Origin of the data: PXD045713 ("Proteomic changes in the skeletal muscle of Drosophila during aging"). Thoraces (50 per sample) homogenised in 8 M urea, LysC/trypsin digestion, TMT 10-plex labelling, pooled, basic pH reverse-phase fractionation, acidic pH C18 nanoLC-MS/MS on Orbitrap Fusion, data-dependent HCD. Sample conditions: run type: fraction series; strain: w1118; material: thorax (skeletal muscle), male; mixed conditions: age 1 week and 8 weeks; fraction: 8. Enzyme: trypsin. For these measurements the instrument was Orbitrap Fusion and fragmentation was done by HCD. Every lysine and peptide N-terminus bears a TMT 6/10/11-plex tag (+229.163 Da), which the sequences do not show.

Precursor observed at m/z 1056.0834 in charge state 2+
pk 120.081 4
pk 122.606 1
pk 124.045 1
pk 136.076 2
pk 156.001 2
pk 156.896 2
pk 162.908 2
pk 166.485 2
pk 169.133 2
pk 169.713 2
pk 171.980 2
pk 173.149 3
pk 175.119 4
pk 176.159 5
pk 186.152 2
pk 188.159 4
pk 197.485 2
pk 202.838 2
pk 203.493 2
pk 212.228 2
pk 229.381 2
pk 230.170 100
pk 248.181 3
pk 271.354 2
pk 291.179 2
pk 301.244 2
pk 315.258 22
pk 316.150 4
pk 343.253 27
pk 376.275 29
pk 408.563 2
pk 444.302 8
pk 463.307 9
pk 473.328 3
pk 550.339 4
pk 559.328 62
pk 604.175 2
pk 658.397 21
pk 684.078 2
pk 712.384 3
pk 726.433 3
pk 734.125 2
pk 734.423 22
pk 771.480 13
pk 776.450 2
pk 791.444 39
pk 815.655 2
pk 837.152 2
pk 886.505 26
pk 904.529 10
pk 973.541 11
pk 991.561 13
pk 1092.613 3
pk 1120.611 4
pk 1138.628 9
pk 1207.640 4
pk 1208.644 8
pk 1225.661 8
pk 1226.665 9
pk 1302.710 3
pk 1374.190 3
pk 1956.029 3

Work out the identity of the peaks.
| m/z | ion |
|---|---|
| 376.275 | y1 |
| 463.307 | y2 |
| 550.339 | y3 |
| 734.423 | y5 |
| 791.444 | y6 |
| 904.529 | y7 |
| 991.561 | y8 |
| 1138.628 | y9 |
| 1225.661 | y10 |
| 343.253 | b1 |
| 444.302 | b2 |
| 559.328 | b3 |
| 658.397 | b4 |
| 771.480 | b5 |
| 886.505 | b6 |
| 973.541 | b7 |
| 1120.611 | b8 |
| 1207.640 | b9 |
| 1208.644 | y10-NH3 |
| 1302.710 | b10-H2O |
| 315.258 | a1 |
| 1092.613 | a8 |
| 316.150 | TDV internal |
| 120.081 | imm F |
| 230.170 | whole tag |
| 1226.665 | y10 isotope |

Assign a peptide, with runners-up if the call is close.
- ITDVLDSFSLGPSSSK, probability 0.99

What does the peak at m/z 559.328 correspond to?
The peak at m/z 559.328 is the ion b3, which here means the first 3 residues (ITD), charge 1+.

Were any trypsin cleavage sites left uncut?
No missed cleavages.

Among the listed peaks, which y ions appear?
y1, y2, y3, y5, y6, y7, y8, y9 and y10.